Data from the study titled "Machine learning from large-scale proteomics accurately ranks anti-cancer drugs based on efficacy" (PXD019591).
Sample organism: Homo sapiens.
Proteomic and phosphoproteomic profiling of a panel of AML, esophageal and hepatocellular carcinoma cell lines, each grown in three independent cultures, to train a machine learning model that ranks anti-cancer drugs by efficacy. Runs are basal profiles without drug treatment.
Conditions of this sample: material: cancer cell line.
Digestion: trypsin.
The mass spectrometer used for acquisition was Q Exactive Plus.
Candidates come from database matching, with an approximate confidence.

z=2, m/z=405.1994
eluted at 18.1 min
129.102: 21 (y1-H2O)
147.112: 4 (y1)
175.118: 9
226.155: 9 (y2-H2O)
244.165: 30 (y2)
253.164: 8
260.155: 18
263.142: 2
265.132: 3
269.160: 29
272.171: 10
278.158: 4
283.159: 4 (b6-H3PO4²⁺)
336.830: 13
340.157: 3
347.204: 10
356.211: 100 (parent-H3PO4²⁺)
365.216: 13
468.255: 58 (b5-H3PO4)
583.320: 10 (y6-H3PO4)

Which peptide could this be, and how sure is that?
KQAAS(+79.97)PK
Match probability: 98%

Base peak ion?
You are looking at parent-H3PO4²⁺ at m/z 356.211, which corresponds to the whole peptide after loss of phosphoric acid.

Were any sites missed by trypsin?
Cleavage was missed after K1, for a total of 1.